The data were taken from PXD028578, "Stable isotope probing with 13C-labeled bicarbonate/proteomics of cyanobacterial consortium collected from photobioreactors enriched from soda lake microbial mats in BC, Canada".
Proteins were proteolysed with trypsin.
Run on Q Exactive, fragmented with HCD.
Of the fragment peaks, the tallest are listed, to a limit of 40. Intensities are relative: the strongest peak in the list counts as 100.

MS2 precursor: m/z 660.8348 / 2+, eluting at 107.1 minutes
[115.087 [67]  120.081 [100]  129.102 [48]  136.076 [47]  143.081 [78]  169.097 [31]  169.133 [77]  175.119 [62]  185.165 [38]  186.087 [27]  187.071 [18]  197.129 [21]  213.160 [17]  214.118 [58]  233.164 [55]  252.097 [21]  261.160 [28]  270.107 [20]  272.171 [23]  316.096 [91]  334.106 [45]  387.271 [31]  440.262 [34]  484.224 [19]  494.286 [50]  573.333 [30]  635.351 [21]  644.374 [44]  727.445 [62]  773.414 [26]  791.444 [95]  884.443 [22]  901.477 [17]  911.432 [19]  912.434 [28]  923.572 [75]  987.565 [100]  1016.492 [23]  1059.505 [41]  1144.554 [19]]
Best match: EGM[+15.9949]PVGVM[+15.9949]VTLR - highly likely
PTMs: oxidation on M3 and oxidation on M8; Elemental formula: C55H97N15O18S2; Calculated mass: 1319.6577 Da; Intensity explained: 37%; Bonds covered: 5 of 11; Stretches of unproven order: E1-G2, P4-V5, G6-V7, M8-L11
Peak annotations:
175.119: y1
187.071: b2
270.107: b3-CH4SO
316.096: b3-H2O
334.106: b3
494.286: y9++
635.351: y5
727.445: y7-CH4SO
791.444: y7
923.572: y9-CH4SO
987.565: y9
Further peaks fit a co-eluting peptide: AAAANYFKQDQEAADLVR, charge 3, m/z 661.00; its peaks: b2 143.081, b3 214.118, y3 387.271, y5 573.333, y6 644.374, y7 773.414, y8 901.477, y10 1144.554